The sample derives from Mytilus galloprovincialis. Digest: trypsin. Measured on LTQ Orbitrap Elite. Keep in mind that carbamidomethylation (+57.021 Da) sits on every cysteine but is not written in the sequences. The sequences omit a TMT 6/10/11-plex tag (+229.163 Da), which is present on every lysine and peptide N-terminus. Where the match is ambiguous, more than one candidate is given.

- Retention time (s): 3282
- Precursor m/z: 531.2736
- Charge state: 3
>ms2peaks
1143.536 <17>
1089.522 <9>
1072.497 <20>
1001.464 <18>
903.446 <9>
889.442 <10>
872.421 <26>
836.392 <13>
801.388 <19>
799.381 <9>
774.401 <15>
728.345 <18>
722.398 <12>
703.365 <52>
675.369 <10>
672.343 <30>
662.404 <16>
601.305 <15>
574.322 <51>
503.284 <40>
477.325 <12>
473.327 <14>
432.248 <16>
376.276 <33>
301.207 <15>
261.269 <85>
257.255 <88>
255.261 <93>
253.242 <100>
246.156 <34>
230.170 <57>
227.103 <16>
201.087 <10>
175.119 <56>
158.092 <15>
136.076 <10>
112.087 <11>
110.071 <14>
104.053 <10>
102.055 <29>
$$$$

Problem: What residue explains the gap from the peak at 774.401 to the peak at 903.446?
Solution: The peaks are 129.045 apart, matching glutamate (E) with residue mass 129.043.

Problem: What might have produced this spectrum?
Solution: AMAAEAEASREAR (99%)

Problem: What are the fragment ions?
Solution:
imm. E: 102.055
imm. M: 104.053
imm. R-17: 112.087
y1-17: 158.092
y1: 175.119
int. AE: 201.087
cleaved tag: 230.170
y2: 246.156
b1: 301.207
b2: 432.248
b3: 503.284
b4: 574.322
y5-17: 601.305
y6-17: 672.343
a5: 675.369
b5: 703.365
b6: 774.401
y7-17: 801.388
y8-17: 872.421
y8: 889.442
b7: 903.446
y9-17: 1001.464
y10-17: 1072.497
y10: 1089.522
y11-17: 1143.536